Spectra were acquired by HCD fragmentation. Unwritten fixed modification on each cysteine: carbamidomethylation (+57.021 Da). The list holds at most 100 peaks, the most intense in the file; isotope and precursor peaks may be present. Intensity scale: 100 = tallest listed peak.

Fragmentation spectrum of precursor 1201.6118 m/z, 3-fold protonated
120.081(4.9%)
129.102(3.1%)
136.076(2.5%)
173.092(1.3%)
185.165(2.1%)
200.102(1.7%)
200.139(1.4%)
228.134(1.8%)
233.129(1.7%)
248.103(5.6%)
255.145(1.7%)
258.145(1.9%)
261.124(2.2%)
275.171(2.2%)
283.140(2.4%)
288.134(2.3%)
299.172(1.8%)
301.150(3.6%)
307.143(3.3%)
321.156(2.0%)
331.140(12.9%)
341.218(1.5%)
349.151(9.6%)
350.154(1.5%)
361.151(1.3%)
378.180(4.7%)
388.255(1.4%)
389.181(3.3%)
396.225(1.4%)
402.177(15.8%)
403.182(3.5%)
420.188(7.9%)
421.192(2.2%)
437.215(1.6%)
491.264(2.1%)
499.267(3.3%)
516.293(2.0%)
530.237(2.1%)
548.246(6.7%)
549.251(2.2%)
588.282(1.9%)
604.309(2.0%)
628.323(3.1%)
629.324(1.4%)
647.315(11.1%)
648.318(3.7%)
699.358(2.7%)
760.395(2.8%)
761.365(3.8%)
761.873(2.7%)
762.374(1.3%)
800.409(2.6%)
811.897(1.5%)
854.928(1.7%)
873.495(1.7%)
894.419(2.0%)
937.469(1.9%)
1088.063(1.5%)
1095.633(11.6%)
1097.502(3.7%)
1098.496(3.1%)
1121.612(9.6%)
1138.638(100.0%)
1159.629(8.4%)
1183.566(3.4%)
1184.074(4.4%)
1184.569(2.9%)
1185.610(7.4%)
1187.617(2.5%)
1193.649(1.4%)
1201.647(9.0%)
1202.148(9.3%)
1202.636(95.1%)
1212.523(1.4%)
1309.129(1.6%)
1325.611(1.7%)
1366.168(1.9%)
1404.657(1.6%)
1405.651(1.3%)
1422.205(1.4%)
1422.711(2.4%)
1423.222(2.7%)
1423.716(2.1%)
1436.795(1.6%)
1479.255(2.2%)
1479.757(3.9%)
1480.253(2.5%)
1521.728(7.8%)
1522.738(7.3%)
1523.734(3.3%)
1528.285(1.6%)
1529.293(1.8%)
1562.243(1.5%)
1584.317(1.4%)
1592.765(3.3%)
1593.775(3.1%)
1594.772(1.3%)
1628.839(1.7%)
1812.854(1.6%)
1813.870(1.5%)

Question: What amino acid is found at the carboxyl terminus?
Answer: K = lysine.

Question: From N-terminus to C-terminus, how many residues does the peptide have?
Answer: Peptide length = 33 residues.

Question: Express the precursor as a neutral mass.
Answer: The value is 3601.814 Da, the product of (m/z − 1.00728) and 3.

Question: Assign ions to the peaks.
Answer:
  307.143 y2
  378.180 y3
  491.264 y4
  628.323 y5
  699.358 y6
  800.409 y7
  937.469 y8
  1097.502 y9
  1212.523 y10
  1325.611 y11
  1521.728 y13
  761.365 y13^2
  1592.765 y14
  1812.854 y16
  1183.566 y22^2
  1309.129 y24^2
  1422.205 y26^2
  1528.285 y28^2
  248.103 b2
  349.151 b3
  420.188 b4
  548.246 b5
  647.315 b6
  760.395 b7
  129.102 y1-H2O
  361.151 y3-NH3
  331.140 b3-H2O
  402.177 b4-H2O
  530.237 b5-H2O
  321.156 a3
  283.140 internal PGQ
  299.172 internal AQV
  301.150 internal TAQ
  341.218 internal QVI
  389.181 internal GYAP
  396.225 internal PGQI
  120.081 F immonium
  136.076 Y immonium
  350.154 b3 M+1
  403.182 b4-H2O M+1
  421.192 b4 M+1
  549.251 b5 M+1
  629.324 y5 M+1
  648.318 b6 M+1
  761.873 y13^2 M+1
  762.374 y13^2 M+2
  1098.496 y9 M+1
  1184.074 y22^2 M+1
  1184.569 y22^2 M+2
  1422.711 y26^2 M+1
  1423.222 y26^2 M+2
  1423.716 y26^2 M+3
  1522.738 y13 M+1
  1523.734 y13 M+2
  1593.775 y14 M+1
  1594.772 y14 M+2
  1813.870 y16 M+1

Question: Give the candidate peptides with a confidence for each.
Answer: [+43.0058]-GFTAQVIILNHPGQISAGYAPVLDCHTAHIACK
Certainty: 0.90

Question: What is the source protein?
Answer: Elongation factor 1-alpha 1 (EEF1A1, P68104), residues 339 to 371.

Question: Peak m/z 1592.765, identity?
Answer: The peak at m/z 1592.765 is y14: the last 14 residues (APVLDCHTAHIACK), charge 1+.

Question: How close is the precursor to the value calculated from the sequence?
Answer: The calculated value is m/z 1201.6047, and the resulting error is +5.9 ppm.

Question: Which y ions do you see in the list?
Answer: y2, y3, y4, y5, y6, y7, y8, y9, y10, y11, y13, y14, y16, y22, y24, y26 and y28.